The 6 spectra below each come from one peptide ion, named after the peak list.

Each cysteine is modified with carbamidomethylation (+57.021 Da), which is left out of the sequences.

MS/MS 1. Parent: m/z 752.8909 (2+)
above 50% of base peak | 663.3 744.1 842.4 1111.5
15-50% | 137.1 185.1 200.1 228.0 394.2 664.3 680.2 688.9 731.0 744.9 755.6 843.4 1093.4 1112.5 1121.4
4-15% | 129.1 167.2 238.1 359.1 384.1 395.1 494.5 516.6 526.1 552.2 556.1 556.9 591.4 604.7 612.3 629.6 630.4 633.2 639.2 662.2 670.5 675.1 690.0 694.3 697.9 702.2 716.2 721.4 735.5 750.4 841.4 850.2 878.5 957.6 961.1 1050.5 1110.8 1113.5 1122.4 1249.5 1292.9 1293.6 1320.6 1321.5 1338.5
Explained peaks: {"y1 +R[+10.0083]": 185.1, "y3 +QA": 384.1, "y5 +AA": 526.1, "y8 +SQT": 842.4, "y11 +PGD": 1111.5, "y11^2": 556.1, "y12^2 +R[+10.0083]": 639.2, "b2 +NL": 228.0, "b3 +R[+10.0083]": 394.2, "b6 +PGD": 663.3, "b7 +S": 750.4, "b8 +Q": 878.5, "b10 +TA": 1050.5, "b11 +A": 1121.4, "b12 +Q": 1249.5, "b13 +A": 1320.6, "y1-H2O": 167.2, "y2-H2O": 238.1, "y12-H2O^2": 630.4, "a2": 200.1, "prec-H2O^2": 744.1, "b3 M+1": 395.1, "b6 M+1": 664.3, "y8 M+1": 843.4, "y11 M+1": 1112.5, "b11 M+1": 1122.4}
Candidate: NLR[+10.0083]PGDSQTAAQAR[+10.0083]
Estimated probability: 99%
Other contenders: none in contention
Calculated mass: 1503.7657 Da
Intensity explained: 60%
Order not fixed by the main ion series: N1-L2, P4-D6

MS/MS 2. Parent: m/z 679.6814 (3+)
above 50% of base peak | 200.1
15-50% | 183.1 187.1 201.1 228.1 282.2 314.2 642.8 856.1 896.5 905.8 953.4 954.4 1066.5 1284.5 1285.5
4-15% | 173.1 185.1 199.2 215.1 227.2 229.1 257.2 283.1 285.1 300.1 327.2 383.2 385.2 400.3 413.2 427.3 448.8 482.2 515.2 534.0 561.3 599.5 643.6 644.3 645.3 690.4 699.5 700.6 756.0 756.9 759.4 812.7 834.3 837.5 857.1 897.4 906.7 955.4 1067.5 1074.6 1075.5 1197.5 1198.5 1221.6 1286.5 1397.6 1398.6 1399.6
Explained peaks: {"y1 +R[+10.0083]": 185.1, "y3 +NT": 400.3, "y4 +D": 515.2, "y5 +E": 644.3, "y6 +D": 759.4, "y7 +H": 896.5, "y7^2": 448.8, "y8 +G": 953.4, "y9 +L": 1066.5, "y10 +M": 1197.5, "y10^2": 599.5, "y11 +S": 1284.5, "y11^2": 642.8, "y12 +L": 1397.6, "y12^2": 699.5, "y13^2 +L": 756.0, "y15^2 +SL": 856.1, "y16^2 +V": 905.8, "b2 +NI": 228.1, "b3 +V": 327.2, "y3-NH3": 383.2, "y12-H2O^2": 690.4, "a2": 200.1, "y5 M+1": 645.3, "y7 M+1": 897.4, "y8 M+1": 954.4, "y9 M+1": 1067.5, "y10 M+1": 1198.5, "y11 M+1": 1285.5, "y12 M+1": 1398.6}
Candidate: NIVSLLLSMLGHDEDNTR[+10.0083]
Estimated probability: 99%
Other contenders: none in contention
Calculated mass: 2036.0236 Da
Intensity explained: 63%
Order not fixed by the main ion series: N1-I2, S4-L5, N16-T17

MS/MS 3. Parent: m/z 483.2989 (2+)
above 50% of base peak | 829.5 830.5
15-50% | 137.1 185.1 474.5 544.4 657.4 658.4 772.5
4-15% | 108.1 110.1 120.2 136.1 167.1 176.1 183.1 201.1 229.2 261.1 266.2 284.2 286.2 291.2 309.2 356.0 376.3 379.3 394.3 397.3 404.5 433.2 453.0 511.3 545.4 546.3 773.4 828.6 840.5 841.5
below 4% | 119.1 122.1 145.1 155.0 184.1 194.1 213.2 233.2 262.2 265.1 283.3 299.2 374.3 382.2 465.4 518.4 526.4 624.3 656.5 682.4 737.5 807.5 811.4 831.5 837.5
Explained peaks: {"y1 +R[+10.0083]": 185.1, "y2 +V": 284.2, "y3 +L": 397.3, "y4 +F": 544.4, "y5 +I": 657.4, "y6 +D": 772.5, "y7 +G": 829.5, "b2 +K[+8.0142]G": 194.1, "b3 +D": 309.2, "b6 +IFL": 682.4, "y1-H2O": 167.1, "y2-H2O": 266.2, "y3-H2O": 379.3, "y4-H2O": 526.4, "y7-H2O": 811.4, "b2-H2O": 176.1, "b3-H2O": 291.2, "a4": 394.3, "prec-H2O^2": 474.5, "F immonium": 120.2, "y4 M+1": 545.4, "y5 M+1": 658.4, "y6 M+1": 773.4, "y7 M+1": 830.5}
Candidate: K[+8.0142]GDIFLVR[+10.0083]
Estimated probability: 99%
Other contenders: none in contention
Calculated mass: 964.5825 Da
Intensity explained: 67%
Order not fixed by the main ion series: none

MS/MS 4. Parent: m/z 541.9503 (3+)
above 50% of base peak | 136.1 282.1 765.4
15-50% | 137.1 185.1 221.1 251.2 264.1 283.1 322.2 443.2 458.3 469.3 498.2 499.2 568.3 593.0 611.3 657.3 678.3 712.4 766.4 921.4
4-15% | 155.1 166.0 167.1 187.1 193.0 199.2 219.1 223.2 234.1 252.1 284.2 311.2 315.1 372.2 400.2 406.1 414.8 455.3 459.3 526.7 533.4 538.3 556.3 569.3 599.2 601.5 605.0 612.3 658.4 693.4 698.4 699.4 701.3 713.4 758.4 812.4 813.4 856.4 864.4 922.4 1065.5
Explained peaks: {"y1 +R[+10.0083]": 185.1, "y2 +P": 282.1, "y4 +SE": 498.2, "y5 +L": 611.3, "y6 +T": 712.4, "y7 +T": 813.4, "b2 +IH": 251.2, "b3 +A": 322.2, "b4 +F": 469.3, "b5 +V": 568.3, "b7^2 +QD": 406.1, "y2-H2O": 264.1, "a2": 223.2, "b6-H2O or y12-H2O^2": 678.3, "y5 M+1": 612.3}
Candidate: IHAFVQDTTLSEPR[+10.0083]
Estimated probability: 99%
Other contenders: none in contention
Calculated mass: 1622.8292 Da
Intensity explained: 29%
Order not fixed by the main ion series: I1-H2, Q6-D7, S11-E12

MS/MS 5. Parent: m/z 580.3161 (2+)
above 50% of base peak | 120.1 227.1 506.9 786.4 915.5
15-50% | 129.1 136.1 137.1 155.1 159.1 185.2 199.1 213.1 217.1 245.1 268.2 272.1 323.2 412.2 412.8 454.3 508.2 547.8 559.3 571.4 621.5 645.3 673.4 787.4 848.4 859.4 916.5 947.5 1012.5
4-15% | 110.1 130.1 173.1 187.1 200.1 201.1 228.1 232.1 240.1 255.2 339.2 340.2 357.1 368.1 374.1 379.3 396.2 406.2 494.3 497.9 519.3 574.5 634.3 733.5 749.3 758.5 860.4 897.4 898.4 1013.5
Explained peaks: {"y1 +K[+8.0142]": 155.1, "y2 +L": 268.2, "y3 +Q": 396.2, "y4 +Y": 559.3, "y5 +N": 673.4, "y6 +L": 786.4, "y7 +E": 915.5, "y8 +P": 1012.5, "y8^2": 506.9, "b2 +FP": 245.1, "b3 +E": 374.1, "y1-H2O": 137.1, "y7-H2O": 897.4, "y7-NH3": 898.4, "b2-H2O": 227.1, "a2": 217.1, "prec-H2O^2": 571.4, "Y immonium": 136.1, "y6 M+1": 787.4, "y7 M+1": 916.5, "y8 M+1": 1013.5}
Candidate: FPELNYQLK[+8.0142]
Estimated probability: 99%
Other contenders: none in contention
Calculated mass: 1158.6165 Da
Intensity explained: 44%
Order not fixed by the main ion series: none

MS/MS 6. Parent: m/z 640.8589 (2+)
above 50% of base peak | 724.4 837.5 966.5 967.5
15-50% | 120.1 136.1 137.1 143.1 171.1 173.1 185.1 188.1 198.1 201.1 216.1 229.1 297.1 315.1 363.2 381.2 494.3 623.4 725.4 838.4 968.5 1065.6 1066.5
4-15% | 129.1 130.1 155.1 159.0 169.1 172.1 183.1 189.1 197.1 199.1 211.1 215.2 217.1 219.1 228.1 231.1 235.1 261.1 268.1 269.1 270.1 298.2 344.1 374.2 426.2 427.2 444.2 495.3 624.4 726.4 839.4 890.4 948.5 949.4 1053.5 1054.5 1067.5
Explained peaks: {"y1 +R[+10.0083]": 185.1, "y3 +PV": 381.2, "y4 +L": 494.3, "y5 +E": 623.4, "y6 +T": 724.4, "y7 +I": 837.5, "y8 +E": 966.5, "y9 +V": 1065.6, "b2 +NT": 216.1, "b3 +V": 315.1, "b4 +E": 444.2, "y3-H2O": 363.2, "y8-H2O": 948.5, "b2-H2O": 198.1, "b3-H2O": 297.1, "b4-H2O": 426.2, "a2": 188.1, "y4 M+1": 495.3, "y5 M+1": 624.4, "y6 M+1": 725.4, "y7 M+1": 838.4, "y8-H2O M+1": 949.4, "y8 M+1": 967.5, "y9 M+1": 1066.5}
Candidate: NTVEITELPVR[+10.0083]
Estimated probability: 99%
Other contenders: none in contention
Calculated mass: 1279.7011 Da
Intensity explained: 61%
Order not fixed by the main ion series: N1-T2, P9-V10

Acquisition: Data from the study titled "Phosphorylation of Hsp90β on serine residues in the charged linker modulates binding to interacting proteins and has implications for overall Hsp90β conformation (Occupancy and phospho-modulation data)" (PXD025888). Species of origin: Homo sapiens. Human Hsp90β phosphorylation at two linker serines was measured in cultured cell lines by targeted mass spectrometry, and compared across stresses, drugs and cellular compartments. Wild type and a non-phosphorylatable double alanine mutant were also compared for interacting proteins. The instrument was Orbitrap Fusion. Fragment m/z values are accurate only to about 0.5.